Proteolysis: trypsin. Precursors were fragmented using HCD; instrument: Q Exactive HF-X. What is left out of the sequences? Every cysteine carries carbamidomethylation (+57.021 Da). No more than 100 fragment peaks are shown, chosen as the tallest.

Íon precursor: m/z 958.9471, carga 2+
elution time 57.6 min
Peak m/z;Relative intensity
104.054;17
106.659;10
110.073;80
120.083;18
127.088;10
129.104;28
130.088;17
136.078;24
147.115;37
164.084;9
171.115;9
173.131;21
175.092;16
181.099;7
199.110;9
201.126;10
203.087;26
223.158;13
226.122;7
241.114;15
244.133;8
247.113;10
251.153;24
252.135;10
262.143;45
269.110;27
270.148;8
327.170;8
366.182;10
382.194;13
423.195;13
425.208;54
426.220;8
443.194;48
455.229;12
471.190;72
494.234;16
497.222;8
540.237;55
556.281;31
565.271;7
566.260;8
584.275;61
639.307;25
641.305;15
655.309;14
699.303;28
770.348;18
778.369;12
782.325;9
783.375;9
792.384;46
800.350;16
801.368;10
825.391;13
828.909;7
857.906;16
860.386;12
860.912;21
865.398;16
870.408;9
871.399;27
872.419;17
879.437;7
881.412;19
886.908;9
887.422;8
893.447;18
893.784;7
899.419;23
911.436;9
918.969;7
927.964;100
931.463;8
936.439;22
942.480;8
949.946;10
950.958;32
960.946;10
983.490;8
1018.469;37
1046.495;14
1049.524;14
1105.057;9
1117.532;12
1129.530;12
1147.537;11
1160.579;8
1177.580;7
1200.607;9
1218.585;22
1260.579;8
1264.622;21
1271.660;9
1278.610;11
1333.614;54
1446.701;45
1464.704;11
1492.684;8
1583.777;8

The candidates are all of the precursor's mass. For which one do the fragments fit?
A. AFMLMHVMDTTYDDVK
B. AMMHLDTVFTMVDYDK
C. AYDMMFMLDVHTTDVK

B, which is AMMHLDTVFTMVDYDK. Series b and y, matched ions: 2 for A, 23 for B and 1 for C.

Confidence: confident
Ion assignments: M immonium = 104.05; H immonium = 110.07; F immonium = 120.08; y1-H2O = 129.10; y1-NH3 = 130.09; Y immonium = 136.08; y1 = 147.12; internal-TV-CO = 173.13; a2 = 175.09; internal-TV = 201.13; b2 = 203.09; internal-HL-CO = 223.16; internal-MH-CO = 241.11; y2-H2O = 244.13; internal-HL = 251.15; y2 = 262.14; internal-MH = 269.11; internal-HLD = 366.18; internal-MHL = 382.19; y3 = 425.21; a4 = 443.19; b4 = 471.19; internal-MHLD = 497.22; y4 = 540.24; a5 = 556.28; b10-H2O++ = 565.27; b5-H2O = 566.26; b5 = 584.28; y5 = 639.31; b6 = 699.30; y6 = 770.35; y13-H2O++ = 783.38; y13++ = 792.38; b7 = 800.35; y14++ = 857.91; y7 = 871.40; b8-H2O = 881.41; b8 = 899.42; p-H2O++ = 949.95; y8 = 1018.47; b9 = 1046.50; y9 = 1117.53; b10-H2O = 1129.53; b10 = 1147.54; y10 = 1218.59; b11-H2O = 1260.58; y11 = 1333.61; y12 = 1446.70; b13 = 1492.68